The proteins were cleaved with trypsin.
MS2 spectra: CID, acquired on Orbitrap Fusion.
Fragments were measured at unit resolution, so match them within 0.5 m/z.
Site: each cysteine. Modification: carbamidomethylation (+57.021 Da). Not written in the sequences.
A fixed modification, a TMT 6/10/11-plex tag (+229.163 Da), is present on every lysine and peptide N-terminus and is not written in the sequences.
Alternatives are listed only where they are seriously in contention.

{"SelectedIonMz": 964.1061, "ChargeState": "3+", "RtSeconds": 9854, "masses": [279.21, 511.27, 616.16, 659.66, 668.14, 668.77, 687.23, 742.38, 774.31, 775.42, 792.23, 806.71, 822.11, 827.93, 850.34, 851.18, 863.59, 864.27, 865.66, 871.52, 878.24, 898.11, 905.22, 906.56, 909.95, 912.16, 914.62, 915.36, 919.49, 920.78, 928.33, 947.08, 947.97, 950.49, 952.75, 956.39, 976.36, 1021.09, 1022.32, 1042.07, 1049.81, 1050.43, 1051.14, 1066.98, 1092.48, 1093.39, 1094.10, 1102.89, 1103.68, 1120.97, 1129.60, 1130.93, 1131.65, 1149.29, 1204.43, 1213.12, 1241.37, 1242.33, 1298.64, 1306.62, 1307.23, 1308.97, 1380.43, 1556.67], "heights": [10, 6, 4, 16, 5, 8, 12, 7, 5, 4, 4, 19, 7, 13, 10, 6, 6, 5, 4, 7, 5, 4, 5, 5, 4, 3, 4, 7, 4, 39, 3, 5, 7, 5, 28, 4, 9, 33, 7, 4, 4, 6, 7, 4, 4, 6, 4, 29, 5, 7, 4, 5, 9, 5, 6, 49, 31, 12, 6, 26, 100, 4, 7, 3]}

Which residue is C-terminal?
That is leucine or isoleucine (L/I).

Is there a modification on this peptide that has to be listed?
No modification to report.

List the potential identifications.
DGHGPAWANSLFEDNAEYGYGMFL, probability 99%

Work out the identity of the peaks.
920.78,b15^2
1021.09,b17^2
1241.37,b21^2
1102.89,b18^2
1306.62,b22^2
806.71,b13^2
687.23,y6
850.34,y7
279.21,y2
1050.43,y9
851.18,y7+i
1130.93,b19^2
950.49,b7
956.39,b16^2

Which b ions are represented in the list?
b7, b13, b15, b16, b17, b18, b19, b21 and b22.

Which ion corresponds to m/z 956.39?
The ion observed at m/z 956.39 is b16^2. It represents the first 16 residues (DGHGPAWANSLFEDNA), charge 2+.

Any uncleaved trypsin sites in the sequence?
Missed cleavages: none.